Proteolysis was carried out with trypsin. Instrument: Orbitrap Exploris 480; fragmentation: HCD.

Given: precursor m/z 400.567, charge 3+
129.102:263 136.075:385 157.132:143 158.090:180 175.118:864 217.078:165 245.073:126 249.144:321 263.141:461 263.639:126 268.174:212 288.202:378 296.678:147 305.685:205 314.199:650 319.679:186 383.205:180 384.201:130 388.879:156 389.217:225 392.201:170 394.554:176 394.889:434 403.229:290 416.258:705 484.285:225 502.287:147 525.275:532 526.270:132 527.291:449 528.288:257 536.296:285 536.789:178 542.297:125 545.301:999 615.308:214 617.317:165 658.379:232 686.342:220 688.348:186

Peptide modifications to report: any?
Negative.

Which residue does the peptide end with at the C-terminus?
It is arginine (R).

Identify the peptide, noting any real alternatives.
KRQELEQLR, high

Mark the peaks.
158.090 is y1-NH3, 175.118 is y1, 263.141 is b4-NH3²⁺, 268.174 is b2-NH3, 288.202 is y2, 319.679 is b5-NH3²⁺, 384.201 is b6-NH3²⁺, 394.889 is p-NH3³⁺, 416.258 is y3, 525.275 is b4-NH3, 527.291 is y4-H2O, 536.296 is y8²⁺, 542.297 is b4, 545.301 is y4, 658.379 is y5